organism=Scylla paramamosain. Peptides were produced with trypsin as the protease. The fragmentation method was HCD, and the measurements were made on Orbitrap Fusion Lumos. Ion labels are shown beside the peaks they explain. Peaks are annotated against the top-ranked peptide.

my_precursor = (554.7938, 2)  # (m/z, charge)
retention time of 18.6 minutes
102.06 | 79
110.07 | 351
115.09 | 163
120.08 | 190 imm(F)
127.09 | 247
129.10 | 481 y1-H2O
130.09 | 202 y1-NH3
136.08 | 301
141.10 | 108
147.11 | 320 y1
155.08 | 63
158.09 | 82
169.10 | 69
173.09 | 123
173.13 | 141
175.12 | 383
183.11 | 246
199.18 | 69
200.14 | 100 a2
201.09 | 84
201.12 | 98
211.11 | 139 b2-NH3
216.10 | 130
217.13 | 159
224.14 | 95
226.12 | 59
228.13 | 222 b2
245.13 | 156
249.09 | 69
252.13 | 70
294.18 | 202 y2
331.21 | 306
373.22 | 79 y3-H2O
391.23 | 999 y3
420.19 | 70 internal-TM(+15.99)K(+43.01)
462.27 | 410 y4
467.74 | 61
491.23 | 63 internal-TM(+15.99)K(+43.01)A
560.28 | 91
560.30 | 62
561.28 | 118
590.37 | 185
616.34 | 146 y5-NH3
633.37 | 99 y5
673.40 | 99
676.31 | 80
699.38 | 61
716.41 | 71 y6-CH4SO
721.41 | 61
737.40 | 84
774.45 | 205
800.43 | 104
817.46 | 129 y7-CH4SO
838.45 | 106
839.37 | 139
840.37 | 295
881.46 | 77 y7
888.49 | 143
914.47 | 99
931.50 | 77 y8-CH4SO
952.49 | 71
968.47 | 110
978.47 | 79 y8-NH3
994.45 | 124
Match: INTM(+15.99)K(+43.01)APFK
Estimated confidence: leaning, 70%
Could also be: (+43.01)-INTM(+15.99)KAPFK - doubtful, 10%; another sequence or form - doubtful, 20%
Measured neutral mass: 1107.573 Da